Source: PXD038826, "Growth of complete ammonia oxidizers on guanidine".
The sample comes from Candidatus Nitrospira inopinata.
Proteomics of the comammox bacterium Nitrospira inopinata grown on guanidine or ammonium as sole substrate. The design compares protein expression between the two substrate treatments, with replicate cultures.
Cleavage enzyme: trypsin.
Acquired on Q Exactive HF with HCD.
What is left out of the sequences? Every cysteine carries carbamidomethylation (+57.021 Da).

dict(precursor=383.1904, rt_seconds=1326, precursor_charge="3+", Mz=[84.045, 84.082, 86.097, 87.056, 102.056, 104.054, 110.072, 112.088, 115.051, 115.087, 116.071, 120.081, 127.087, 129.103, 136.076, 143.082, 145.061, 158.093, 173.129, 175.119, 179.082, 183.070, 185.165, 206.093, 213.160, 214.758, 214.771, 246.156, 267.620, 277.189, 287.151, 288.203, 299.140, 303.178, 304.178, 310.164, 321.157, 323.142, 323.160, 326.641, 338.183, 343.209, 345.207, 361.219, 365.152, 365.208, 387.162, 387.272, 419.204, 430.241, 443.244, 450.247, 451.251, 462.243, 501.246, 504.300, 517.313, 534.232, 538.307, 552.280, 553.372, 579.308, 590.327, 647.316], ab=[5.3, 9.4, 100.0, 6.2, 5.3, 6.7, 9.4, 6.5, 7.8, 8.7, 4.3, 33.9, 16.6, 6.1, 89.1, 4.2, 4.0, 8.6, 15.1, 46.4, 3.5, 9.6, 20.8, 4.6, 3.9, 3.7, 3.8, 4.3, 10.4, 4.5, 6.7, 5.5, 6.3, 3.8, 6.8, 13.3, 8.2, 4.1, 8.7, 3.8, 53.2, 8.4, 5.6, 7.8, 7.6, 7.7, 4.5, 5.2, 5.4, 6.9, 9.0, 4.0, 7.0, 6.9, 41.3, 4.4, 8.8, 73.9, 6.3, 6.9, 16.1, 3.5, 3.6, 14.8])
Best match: FRDDLYYR - confident, 99%
Modifications: none; Explained intensity: 60%; Bonds covered: 6 of 7; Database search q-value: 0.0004; Source protein: Acetoacetate metabolism regulatory protein AtoC (atoC, A0A0S4KYD8); Residues: 296-303; Protein's organism: Candidatus Nitrospira; Order taken from the database: F1-R2
Ion assignments:
175.119  y1 +R
338.183  y2 +Y
501.246  y3 +Y
304.178  b2 +FR
419.204  b3 +D
534.232  b4 +D
267.620  b4²⁺
647.316  b5 +L
158.093  y1-NH3
321.157  y2-NH3
287.151  b2-NH3
387.162  int. RDD
86.097  imm. L/I
112.088  imm. R-NH3
120.081  imm. F
136.076  imm. Y